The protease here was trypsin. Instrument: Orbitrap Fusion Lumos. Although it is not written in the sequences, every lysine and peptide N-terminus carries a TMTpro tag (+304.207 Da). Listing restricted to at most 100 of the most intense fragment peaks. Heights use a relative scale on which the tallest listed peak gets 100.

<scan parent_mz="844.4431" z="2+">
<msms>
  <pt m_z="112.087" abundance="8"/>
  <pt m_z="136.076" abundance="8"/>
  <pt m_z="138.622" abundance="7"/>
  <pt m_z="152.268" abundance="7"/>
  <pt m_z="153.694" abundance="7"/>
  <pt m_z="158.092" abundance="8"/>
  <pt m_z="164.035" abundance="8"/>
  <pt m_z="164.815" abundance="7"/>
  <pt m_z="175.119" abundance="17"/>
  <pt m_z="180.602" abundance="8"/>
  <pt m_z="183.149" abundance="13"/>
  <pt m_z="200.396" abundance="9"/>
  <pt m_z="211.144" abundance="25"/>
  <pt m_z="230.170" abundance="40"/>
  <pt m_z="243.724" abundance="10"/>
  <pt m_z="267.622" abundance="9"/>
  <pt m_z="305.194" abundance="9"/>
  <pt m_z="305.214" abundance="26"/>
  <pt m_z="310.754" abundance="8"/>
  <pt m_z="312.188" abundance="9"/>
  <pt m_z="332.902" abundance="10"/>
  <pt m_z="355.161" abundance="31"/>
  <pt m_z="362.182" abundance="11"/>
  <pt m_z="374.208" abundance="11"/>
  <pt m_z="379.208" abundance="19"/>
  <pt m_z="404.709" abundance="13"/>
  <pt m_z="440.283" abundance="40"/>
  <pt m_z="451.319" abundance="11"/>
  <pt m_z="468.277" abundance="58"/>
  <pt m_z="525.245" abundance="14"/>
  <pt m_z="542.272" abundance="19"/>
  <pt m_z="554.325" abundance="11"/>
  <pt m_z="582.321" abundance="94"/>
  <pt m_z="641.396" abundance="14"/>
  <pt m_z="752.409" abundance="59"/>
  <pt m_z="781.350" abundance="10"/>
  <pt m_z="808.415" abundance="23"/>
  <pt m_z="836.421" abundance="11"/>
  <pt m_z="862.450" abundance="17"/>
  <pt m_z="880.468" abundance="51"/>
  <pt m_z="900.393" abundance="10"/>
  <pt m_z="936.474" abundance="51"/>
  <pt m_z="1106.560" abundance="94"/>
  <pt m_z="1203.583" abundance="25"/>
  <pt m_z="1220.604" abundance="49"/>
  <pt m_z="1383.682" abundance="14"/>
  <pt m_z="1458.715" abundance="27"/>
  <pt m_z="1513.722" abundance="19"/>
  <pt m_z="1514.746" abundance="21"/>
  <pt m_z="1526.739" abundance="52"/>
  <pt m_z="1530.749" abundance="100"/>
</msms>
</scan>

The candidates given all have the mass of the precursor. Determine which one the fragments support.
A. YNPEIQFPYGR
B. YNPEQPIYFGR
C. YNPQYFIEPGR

(B)

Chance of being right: 0.99
Peak assignments:
* 582.321 = b2
* 1106.560 = y9
* 752.409 = y6
* 468.277 = b1
* 880.468 = y7
* 936.474 = b5
* 1220.604 = y10
* 440.283 = a1
* 355.161 = int(PEQ)
* 305.214 = intact tag
* 1203.583 = y10-NH3
* 211.144 = int(PI)
* 808.415 = b4
* 542.272 = y4
* 379.208 = y3
* 175.119 = y1
* 525.245 = y4-NH3
* 183.149 = int(PI-CO)
* 554.325 = a2
* 362.182 = y3-NH3
* 374.208 = int(PIY)
* 158.092 = y1-NH3
* 136.076 = immonium Y
* 112.087 = immonium R-NH3